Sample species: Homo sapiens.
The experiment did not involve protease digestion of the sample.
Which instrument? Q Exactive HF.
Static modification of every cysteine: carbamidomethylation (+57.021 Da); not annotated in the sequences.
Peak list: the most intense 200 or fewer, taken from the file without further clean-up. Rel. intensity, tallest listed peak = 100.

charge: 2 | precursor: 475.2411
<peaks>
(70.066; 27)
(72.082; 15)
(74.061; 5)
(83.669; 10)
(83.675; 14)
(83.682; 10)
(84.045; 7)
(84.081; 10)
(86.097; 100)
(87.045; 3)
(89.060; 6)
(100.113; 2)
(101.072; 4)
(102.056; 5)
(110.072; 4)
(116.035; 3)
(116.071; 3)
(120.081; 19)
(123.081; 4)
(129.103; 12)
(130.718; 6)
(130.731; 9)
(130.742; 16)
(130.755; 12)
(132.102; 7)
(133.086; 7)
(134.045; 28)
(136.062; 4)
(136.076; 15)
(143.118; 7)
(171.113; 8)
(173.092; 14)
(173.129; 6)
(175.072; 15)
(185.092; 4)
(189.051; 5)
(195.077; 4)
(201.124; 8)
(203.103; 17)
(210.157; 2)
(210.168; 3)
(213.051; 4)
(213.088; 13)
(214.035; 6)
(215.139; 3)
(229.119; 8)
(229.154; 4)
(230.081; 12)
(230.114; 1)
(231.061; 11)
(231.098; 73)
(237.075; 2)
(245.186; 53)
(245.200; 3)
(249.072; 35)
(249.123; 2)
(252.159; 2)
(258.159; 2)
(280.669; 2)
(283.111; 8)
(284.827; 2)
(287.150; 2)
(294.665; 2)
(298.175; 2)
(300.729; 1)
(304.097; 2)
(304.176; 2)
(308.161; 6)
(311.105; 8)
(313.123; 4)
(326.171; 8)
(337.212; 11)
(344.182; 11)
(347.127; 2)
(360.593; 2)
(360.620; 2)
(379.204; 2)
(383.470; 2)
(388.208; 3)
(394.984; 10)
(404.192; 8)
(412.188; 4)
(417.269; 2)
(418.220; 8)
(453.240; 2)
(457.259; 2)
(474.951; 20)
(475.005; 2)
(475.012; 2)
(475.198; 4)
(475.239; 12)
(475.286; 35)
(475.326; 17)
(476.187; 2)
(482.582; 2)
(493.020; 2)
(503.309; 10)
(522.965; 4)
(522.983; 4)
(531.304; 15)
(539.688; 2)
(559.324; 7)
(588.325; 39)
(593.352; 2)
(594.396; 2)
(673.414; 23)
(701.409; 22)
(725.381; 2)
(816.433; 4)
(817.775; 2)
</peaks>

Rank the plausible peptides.
1. FRNIGLDD, confident, 99%

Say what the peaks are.
86.097 -> imm L/I; 116.035 -> y(1)-H2O; 120.081 -> imm F; 134.045 -> y(1); 231.061 -> y(2)-H2O; 249.072 -> y(2); 287.150 -> b(2)-NH3; 294.665 -> b(5) 2+; 304.176 -> b(2); 418.220 -> b(3); 475.239 -> precursor 2+; 503.309 -> a(4); 531.304 -> b(4); 588.325 -> b(5); 673.414 -> a(6); 701.409 -> b(6); 816.433 -> b(7)

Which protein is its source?
Phosphoribosyl pyrophosphate synthase-associated protein 2 (PRPSAP2, O60256), residues 362 to 369.

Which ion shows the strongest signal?
The peak at m/z 86.097 is imm L/I: the immonium ion of leucine or isoleucine.

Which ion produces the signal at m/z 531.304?
m/z 531.304, ion b(4), the first 4 residues (FRNI), charge 1+.